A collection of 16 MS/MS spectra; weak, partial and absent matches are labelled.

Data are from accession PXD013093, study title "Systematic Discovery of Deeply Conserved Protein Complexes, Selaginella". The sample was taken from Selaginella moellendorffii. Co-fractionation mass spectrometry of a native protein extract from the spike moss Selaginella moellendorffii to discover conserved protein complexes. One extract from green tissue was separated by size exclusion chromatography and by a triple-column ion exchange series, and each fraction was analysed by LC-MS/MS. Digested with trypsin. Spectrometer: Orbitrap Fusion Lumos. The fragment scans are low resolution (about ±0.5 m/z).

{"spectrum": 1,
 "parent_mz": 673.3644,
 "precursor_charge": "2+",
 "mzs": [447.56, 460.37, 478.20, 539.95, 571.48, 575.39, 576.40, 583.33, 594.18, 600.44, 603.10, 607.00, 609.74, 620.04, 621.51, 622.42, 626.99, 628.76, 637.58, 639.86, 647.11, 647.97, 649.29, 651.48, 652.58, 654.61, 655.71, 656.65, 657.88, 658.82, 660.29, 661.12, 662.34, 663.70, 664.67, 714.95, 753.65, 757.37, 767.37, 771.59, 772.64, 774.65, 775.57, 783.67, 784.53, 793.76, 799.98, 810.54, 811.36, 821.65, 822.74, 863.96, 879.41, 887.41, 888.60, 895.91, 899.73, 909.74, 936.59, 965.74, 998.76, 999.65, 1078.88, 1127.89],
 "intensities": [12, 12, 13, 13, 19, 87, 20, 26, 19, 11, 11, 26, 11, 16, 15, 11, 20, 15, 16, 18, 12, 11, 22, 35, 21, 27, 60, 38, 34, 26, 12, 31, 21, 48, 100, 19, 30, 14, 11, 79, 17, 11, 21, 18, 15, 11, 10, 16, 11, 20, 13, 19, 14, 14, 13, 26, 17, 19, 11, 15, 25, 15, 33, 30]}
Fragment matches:
- y(4), 447.56
- b(6), 571.48
- y(5), 575.39
- y(5) M+1, 576.40
- p-H2O^2+, 664.67
- b(8)-H2O, 753.65
- b(8), 771.59
- b(8) M+1, 772.64
- y(7), 775.57
- b(9), 899.73
- b(10), 998.76
- b(10) M+1, 999.65
- b(11), 1127.89
Leading candidate: AGITDLTVQVESI
Confidence: less likely

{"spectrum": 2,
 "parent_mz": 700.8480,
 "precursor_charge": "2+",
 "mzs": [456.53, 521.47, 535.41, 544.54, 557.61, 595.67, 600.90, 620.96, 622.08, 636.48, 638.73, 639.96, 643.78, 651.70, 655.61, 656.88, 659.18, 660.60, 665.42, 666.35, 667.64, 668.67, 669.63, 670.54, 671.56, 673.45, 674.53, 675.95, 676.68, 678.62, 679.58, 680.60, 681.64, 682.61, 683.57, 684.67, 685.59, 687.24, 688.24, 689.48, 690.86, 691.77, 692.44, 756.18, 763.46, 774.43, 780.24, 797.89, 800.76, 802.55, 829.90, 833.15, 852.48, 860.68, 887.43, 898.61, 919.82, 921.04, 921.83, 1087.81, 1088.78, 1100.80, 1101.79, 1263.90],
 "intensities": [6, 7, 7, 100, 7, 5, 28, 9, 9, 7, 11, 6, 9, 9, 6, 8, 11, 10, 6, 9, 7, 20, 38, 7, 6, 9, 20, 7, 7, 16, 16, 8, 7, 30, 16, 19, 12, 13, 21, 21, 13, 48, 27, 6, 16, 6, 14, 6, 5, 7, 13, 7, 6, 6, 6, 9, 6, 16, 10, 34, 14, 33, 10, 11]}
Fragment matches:
- p-H2O^2+, 691.77
- y(8), 898.61
- y(10), 1100.80
- y(10) M+1, 1101.79
Leading candidate: HYSDTFIIGGYK
Confidence: less likely

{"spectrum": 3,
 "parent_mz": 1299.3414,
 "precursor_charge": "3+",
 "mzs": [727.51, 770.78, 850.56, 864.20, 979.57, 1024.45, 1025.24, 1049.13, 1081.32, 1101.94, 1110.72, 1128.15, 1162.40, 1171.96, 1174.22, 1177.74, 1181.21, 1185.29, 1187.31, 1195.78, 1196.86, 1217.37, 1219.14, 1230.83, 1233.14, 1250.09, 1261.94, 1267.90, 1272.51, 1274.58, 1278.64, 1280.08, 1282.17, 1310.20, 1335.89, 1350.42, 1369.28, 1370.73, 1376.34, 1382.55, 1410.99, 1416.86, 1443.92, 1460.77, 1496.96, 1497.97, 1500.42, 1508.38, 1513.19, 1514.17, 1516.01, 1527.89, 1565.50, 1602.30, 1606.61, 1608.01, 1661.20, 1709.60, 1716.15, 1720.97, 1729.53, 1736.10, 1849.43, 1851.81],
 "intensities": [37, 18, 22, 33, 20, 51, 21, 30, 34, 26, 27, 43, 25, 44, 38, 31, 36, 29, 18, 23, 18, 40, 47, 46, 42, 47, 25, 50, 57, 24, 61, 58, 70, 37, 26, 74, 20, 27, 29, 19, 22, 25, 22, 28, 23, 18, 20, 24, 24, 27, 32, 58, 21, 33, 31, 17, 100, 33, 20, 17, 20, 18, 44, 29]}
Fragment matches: no assignments
Leading candidate: no peptide assigned

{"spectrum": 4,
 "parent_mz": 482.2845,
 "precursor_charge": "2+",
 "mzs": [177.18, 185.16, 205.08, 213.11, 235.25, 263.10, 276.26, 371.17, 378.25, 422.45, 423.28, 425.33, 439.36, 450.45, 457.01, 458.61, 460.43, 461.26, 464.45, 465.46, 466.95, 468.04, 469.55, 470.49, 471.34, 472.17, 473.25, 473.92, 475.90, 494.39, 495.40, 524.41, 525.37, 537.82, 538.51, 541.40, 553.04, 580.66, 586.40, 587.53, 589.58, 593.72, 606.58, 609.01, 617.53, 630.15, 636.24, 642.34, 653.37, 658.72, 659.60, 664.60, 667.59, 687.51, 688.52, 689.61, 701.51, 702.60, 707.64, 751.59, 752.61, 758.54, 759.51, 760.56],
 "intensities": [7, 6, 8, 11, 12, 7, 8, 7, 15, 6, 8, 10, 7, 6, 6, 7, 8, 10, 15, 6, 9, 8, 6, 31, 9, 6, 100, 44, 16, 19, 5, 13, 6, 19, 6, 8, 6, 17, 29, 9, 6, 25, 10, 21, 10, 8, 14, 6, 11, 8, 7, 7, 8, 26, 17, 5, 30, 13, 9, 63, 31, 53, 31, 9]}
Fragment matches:
- a(2), 185.16
- b(2), 213.11
- y(3), 423.28
- b(5), 470.49
- b(5) M+1, 471.34
- p-H2O^2+, 473.25
- y(4), 494.39
- y(4) M+1, 495.40
- b(6), 541.40
- y(5), 593.72
- y(6), 664.60
- y(7), 751.59
- y(7) M+1, 752.61
Leading candidate: VLSAVATFR
Confidence: more likely than not

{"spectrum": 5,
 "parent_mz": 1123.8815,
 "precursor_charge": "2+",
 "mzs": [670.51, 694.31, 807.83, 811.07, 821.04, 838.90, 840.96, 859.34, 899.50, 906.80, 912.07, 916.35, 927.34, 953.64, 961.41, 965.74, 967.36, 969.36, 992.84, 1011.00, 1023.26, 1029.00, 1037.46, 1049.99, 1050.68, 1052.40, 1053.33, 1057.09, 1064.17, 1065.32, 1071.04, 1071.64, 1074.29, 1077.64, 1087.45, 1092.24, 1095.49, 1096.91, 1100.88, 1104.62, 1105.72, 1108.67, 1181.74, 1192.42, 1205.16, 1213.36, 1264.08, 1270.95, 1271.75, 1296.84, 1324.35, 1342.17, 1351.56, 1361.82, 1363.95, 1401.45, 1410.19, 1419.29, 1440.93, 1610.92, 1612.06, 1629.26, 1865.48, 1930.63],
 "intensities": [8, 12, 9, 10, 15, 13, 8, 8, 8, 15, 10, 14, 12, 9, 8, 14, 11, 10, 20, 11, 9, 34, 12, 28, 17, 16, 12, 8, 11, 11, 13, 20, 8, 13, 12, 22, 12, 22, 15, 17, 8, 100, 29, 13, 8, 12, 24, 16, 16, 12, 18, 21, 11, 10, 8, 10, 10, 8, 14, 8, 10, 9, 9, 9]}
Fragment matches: no assignments
Leading candidate: unidentified

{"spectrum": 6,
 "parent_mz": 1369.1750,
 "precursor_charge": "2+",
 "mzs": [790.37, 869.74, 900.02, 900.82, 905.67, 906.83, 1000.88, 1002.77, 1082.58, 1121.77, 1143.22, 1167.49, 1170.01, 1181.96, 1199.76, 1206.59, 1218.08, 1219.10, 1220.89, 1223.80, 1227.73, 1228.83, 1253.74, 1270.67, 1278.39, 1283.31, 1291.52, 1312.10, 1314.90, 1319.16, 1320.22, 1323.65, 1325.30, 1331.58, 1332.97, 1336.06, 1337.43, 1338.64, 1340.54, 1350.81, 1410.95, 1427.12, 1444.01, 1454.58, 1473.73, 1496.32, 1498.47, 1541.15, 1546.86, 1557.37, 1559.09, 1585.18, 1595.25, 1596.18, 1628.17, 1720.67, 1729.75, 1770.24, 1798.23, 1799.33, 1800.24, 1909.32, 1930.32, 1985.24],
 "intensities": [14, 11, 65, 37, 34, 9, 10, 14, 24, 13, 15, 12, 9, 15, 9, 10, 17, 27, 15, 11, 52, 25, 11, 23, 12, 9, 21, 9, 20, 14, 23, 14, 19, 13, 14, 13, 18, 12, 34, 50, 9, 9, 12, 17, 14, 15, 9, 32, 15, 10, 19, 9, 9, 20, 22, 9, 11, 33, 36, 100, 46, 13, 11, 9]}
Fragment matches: no assignments
Leading candidate: unassigned

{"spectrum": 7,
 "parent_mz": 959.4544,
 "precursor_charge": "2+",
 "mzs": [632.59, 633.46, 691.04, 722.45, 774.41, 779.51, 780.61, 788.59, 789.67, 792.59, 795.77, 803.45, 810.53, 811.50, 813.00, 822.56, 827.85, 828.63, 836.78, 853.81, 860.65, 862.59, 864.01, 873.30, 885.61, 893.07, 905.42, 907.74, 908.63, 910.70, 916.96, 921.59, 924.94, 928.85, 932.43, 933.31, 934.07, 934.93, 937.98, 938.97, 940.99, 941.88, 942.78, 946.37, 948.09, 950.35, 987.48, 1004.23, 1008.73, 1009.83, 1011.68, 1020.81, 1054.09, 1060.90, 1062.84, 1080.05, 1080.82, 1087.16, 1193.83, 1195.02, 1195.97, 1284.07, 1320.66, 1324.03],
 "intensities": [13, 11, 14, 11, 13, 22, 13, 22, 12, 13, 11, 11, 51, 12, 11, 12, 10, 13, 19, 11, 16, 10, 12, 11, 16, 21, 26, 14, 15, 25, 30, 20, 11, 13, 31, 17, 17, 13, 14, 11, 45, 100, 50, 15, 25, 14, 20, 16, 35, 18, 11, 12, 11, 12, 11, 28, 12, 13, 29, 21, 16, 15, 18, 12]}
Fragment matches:
- y(6), 632.59
- y(7), 779.51
- y(7) M+1, 780.61
- b(7)-NH3, 822.56
- y(15)^2+, 836.78
- y(8), 907.74
- b(8), 910.70
- y(9), 1008.73
- y(9) M+1, 1009.83
- b(9), 1011.68
- y(11), 1193.83
- y(11) M+1, 1195.02
Leading candidate: FVSEDFNATQFASDALR
Confidence: about even

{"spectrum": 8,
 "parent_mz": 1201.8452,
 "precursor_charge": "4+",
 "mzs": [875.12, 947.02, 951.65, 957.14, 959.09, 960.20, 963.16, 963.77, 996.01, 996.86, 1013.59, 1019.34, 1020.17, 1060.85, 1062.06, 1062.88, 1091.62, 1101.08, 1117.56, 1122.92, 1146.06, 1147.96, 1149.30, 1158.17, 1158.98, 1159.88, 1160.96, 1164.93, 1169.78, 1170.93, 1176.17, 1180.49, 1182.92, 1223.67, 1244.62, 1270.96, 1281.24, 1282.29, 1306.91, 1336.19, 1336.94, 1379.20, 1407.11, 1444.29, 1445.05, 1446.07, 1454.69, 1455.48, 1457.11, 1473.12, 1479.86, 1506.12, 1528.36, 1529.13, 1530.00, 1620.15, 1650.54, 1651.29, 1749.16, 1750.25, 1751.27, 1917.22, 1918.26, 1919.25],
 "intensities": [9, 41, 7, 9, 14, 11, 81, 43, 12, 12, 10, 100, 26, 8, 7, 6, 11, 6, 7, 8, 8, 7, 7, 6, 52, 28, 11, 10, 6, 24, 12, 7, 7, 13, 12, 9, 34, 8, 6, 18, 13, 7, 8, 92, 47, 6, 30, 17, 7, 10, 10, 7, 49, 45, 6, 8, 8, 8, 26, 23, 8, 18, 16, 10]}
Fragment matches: no assignments
Leading candidate: not identified

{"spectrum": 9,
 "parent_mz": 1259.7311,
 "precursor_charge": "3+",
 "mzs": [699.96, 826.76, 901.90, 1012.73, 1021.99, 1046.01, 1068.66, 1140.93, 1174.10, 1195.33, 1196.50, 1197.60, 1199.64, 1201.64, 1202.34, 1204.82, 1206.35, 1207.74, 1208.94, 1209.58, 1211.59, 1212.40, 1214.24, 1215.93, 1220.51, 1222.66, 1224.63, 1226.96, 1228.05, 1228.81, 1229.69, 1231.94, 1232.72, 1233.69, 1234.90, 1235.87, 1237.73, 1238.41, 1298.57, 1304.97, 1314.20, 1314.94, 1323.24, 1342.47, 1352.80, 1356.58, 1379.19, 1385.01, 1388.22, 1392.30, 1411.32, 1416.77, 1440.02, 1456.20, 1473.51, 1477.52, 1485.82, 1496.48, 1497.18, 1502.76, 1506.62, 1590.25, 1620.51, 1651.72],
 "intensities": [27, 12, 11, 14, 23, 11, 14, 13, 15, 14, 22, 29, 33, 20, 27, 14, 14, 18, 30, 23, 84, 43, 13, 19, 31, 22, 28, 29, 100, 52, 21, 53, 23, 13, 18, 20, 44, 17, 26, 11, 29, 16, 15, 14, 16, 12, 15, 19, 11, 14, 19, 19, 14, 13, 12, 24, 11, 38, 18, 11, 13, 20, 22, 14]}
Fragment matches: no assignments
Leading candidate: unidentified

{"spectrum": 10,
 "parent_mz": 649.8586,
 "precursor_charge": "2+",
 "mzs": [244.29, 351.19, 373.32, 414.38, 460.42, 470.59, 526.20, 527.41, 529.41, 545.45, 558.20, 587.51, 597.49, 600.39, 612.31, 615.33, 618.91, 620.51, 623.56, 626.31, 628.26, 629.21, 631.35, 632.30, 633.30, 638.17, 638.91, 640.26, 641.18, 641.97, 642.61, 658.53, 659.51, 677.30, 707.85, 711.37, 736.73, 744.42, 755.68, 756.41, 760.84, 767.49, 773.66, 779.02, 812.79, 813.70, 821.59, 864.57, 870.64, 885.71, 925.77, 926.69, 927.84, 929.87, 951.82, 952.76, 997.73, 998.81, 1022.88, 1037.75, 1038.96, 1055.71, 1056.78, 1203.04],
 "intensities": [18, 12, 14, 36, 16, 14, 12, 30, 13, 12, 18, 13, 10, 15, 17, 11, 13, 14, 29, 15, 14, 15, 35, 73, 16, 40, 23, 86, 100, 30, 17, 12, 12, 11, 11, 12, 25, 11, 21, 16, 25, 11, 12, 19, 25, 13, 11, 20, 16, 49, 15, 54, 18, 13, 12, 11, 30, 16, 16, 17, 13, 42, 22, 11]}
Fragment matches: no assignments
Leading candidate: no peptide assigned

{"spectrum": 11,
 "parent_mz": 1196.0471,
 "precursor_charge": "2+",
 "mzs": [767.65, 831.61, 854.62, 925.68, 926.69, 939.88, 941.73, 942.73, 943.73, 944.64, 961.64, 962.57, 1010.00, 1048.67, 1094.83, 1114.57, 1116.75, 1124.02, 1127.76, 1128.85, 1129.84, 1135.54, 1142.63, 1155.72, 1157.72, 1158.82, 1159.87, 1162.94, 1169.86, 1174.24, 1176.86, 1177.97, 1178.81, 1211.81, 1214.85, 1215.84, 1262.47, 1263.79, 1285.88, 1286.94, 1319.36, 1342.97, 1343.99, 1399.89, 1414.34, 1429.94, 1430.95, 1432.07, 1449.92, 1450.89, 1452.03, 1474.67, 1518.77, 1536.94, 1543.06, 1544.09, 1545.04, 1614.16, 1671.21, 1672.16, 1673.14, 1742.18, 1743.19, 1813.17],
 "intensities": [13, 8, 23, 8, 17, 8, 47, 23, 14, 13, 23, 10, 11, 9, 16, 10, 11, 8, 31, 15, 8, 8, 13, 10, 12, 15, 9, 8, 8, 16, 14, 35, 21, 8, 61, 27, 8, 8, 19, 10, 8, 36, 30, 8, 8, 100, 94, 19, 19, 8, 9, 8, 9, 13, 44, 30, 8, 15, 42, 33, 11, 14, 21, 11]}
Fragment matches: no assignments
Leading candidate: unidentified

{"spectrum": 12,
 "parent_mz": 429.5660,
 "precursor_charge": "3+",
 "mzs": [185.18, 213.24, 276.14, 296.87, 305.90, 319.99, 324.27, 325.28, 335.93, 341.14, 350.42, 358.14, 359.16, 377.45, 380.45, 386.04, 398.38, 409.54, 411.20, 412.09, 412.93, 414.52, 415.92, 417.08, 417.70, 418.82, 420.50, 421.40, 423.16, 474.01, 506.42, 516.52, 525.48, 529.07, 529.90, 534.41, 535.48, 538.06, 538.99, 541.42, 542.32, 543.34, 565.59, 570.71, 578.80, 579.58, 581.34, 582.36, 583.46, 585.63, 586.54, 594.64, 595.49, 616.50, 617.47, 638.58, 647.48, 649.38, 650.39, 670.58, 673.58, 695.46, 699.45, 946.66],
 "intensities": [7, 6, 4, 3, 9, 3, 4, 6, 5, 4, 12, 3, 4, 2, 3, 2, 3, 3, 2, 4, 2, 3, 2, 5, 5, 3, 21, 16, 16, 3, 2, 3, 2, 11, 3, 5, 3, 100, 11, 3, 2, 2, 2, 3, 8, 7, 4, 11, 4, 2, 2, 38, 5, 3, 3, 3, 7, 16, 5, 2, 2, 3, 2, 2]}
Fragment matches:
- b(2), 213.24
- b(6)^2+, 319.99
- y(5)^2+, 325.28
- b(7)^2+, 377.45
- b(4)-H2O, 420.50
- y(8)^2+, 474.01
- b(5), 525.48
- y(9)-H2O^2+, 529.07
- y(4), 534.41
- y(9)^2+, 538.06
- y(10)^2+, 594.64
- b(6), 638.58
- y(5), 649.38
- y(5) M+1, 650.39
- y(8), 946.66
Leading candidate: VIKPSIDEKEE
Confidence: highly likely
PTMs: none
Bond coverage: 6 of 10

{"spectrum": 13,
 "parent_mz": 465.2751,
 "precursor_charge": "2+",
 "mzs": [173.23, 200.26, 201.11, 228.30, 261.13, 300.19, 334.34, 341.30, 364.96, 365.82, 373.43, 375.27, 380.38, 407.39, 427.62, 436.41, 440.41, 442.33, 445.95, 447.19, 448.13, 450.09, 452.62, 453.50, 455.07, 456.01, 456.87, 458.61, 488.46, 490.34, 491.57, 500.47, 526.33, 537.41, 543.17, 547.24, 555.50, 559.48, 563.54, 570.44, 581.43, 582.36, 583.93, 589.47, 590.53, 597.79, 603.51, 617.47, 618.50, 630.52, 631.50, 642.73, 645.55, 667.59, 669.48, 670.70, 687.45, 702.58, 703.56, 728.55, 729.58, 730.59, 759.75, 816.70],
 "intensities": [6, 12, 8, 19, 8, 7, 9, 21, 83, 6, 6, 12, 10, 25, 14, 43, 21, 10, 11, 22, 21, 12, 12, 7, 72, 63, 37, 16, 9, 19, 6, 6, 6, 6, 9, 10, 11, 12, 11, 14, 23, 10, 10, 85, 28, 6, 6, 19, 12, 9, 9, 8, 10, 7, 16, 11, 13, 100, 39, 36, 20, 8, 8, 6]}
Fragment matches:
- a(2), 200.26
- b(2), 228.30
- b(3), 341.30
- y(3), 375.27
- b(4), 440.41
- y(4), 490.34
- b(5)-H2O, 537.41
- b(5), 555.50
- y(5), 589.47
- y(5) M+1, 590.53
- y(6), 702.58
- y(6) M+1, 703.56
Leading candidate: NLLVDSLR
Confidence: more likely than not

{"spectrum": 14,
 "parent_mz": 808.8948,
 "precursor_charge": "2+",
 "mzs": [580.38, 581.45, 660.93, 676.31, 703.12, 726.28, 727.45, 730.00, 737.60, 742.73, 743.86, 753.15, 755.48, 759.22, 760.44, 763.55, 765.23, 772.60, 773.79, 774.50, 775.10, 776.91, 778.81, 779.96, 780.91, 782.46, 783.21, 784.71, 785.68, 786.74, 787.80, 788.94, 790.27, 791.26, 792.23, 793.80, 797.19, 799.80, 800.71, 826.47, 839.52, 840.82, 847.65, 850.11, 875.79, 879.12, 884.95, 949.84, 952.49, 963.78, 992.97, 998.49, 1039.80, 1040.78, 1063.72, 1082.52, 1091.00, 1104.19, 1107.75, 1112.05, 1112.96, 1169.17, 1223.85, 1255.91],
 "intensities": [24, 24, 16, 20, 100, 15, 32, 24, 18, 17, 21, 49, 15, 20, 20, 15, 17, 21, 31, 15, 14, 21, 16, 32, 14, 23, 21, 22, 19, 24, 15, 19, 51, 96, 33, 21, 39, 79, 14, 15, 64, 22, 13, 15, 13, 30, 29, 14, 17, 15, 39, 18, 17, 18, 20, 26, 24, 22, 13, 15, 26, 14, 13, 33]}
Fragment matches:
- b(7), 778.81
- p-H2O^2+, 799.80
- y(8), 839.52
- b(8)-H2O, 847.65
- y(10), 1039.80
- y(12), 1255.91
Leading candidate: IFTSESLSQFDGASK
Confidence: about even

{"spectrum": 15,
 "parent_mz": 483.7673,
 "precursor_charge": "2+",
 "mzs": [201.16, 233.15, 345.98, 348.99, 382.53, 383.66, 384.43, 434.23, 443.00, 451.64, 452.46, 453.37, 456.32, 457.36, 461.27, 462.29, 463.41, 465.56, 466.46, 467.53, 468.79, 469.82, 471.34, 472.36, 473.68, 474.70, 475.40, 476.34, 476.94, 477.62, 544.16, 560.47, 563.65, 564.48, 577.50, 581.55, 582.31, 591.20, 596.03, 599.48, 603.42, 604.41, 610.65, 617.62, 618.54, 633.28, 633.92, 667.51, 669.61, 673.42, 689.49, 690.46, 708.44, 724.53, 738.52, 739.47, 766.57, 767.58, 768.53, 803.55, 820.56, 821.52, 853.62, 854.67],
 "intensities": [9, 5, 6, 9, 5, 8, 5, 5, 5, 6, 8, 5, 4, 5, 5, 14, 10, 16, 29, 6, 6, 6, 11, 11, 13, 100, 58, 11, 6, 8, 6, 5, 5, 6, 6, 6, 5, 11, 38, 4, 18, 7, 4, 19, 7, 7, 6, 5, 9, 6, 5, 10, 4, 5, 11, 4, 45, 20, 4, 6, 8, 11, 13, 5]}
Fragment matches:
- b(2), 201.16
- p-H2O^2+, 474.70
- y(5), 603.42
- y(5) M+1, 604.41
- y(6), 766.57
- y(6) M+1, 767.58
- b(7)-NH3, 803.55
- b(7), 820.56
- y(7), 853.62
- y(7) M+1, 854.67
Leading candidate: LSYSQLQK
Confidence: about even

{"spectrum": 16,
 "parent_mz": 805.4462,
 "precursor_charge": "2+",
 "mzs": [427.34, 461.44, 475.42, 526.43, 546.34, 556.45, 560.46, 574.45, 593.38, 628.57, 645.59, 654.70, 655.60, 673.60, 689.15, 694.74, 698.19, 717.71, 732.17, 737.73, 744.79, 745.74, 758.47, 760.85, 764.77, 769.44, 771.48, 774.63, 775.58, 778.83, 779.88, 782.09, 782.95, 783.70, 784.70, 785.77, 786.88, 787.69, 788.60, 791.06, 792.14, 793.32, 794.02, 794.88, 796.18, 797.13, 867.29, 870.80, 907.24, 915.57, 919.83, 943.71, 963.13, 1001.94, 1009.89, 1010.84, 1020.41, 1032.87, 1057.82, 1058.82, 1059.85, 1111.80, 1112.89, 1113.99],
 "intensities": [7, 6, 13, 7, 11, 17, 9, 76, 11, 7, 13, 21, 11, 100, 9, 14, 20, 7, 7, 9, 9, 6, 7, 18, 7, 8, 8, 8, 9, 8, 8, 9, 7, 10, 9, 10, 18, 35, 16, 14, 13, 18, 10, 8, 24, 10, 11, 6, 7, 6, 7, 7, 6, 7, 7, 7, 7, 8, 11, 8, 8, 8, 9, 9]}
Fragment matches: no assignments
Leading candidate: no confident match